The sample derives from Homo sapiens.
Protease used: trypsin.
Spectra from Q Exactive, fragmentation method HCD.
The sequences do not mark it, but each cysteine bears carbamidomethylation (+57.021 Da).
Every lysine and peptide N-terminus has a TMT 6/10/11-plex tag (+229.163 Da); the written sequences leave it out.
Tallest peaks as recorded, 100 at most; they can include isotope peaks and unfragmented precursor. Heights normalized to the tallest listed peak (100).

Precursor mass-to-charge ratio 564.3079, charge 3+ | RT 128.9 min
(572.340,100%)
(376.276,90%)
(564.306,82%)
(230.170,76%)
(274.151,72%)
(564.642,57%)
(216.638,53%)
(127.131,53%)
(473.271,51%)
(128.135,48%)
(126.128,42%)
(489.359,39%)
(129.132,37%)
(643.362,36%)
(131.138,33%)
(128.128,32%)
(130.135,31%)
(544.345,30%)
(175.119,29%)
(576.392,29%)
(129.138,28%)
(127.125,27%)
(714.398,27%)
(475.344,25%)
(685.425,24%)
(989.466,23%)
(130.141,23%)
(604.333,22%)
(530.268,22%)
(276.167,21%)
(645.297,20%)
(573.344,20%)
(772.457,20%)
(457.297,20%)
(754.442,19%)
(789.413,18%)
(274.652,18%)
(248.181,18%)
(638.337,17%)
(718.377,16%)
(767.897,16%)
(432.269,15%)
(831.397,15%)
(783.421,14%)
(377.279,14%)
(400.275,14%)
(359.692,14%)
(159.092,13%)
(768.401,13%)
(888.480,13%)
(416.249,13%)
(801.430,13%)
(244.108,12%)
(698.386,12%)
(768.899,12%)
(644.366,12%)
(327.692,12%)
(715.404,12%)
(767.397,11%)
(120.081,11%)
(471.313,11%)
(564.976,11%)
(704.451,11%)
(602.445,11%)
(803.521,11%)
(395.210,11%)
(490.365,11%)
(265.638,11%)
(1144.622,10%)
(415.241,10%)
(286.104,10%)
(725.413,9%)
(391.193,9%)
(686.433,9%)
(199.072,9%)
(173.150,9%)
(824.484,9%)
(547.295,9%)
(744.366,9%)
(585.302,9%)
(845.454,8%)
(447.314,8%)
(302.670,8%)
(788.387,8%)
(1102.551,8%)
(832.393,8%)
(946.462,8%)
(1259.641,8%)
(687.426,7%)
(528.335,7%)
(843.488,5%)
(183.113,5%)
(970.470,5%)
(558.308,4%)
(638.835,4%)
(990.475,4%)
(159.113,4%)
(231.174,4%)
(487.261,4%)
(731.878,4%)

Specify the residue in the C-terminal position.
Arginine, written R.

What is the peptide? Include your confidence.
WGVISASVDDRTR - very strong

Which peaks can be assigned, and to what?
m/z 126.128: reporter
m/z 127.125: reporter
m/z 127.131: reporter
m/z 128.128: reporter
m/z 128.135: reporter
m/z 129.132: reporter
m/z 129.138: reporter
m/z 130.135: reporter
m/z 130.141: reporter
m/z 131.138: reporter
m/z 159.092: imm. W
m/z 175.119: y1
m/z 216.638: y3^2
m/z 230.170: cleaved tag
m/z 231.174: cleaved tag M+1
m/z 265.638: y4-NH3^2
m/z 274.151: y4^2
m/z 274.652: y4^2 M+1
m/z 276.167: y2
m/z 415.241: y3-NH3
m/z 416.249: b1
m/z 432.269: y3
m/z 473.271: b2
m/z 530.268: y4-NH3
m/z 544.345: a3
m/z 547.295: y4
m/z 558.308: prec-H2O^3
m/z 564.306: prec^3
m/z 564.642: prec^3 M+1
m/z 564.976: prec^3 M+2
m/z 572.340: b3
m/z 573.344: b3 M+1
m/z 638.337: y12^2
m/z 638.835: y12^2 M+1
m/z 645.297: y5-NH3
m/z 685.425: b4
m/z 686.433: b4 M+1
m/z 744.366: y6-NH3
m/z 754.442: b5-H2O
m/z 772.457: b5
m/z 831.397: y7-NH3
m/z 832.393: y7-NH3 M+1
m/z 843.488: b6
m/z 989.466: y9-NH3
m/z 990.475: y9-NH3 M+1
m/z 1102.551: y10-NH3
m/z 1144.622: b9
m/z 1259.641: b10
Likely co-fragmented peptide: NLM(ox)NAVVQTVK, charge 3, m/z 564.33; its peaks: y1 376.276, b2 457.297, y2 475.344, y3 576.392, b3 604.333, y4 704.451, b4 718.377, b5 789.413, y5 803.521, b6 888.480